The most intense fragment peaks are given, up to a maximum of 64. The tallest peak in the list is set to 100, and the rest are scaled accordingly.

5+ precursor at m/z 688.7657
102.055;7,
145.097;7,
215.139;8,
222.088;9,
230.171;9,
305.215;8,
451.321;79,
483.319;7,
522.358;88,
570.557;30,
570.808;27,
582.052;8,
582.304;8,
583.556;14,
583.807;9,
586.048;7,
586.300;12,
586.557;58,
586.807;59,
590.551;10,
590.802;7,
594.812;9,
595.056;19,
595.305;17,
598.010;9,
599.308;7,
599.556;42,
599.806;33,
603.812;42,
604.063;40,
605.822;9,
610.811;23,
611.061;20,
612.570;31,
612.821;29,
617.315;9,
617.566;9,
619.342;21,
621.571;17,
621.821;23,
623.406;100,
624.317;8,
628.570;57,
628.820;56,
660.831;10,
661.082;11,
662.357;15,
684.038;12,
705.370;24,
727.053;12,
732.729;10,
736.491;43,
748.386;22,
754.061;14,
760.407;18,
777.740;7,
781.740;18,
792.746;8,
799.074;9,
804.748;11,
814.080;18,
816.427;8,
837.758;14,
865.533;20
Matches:
1. [TMTpro]-VK[TMTpro]EM[Oxidation]TERLEDEEEM[Oxidation]NAELTAK[TMTpro] (highly likely)
Calculated monoisotopic mass: 3438.7680 Da
Precursor error: +7.0 ppm
Explained intensity: 31%
Backbone bonds with an ion: 10 of 20
Measured neutral mass: 3438.792 Da
Order taken from the database: V1-E3, M4-D10, M14-A16
Fragment annotation:
m/z 623.41: y3
m/z 522.36: y2
m/z 451.32: y1
m/z 736.49: y4
m/z 705.37: b12(3+)
m/z 748.39: b13(3+)
m/z 619.34: b10(3+)
m/z 865.53: y5
m/z 662.36: b11(3+)
m/z 305.22: intact tag
m/z 102.06: immonium E
m/z 483.32: b3(2+)

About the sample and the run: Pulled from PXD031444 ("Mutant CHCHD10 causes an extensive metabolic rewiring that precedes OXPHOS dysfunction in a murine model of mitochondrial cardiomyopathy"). Source organism: Mus musculus. Conditions of this sample: material: heart. Enzymatic digestion was performed using trypsin. Setup: Orbitrap Fusion Lumos, HCD.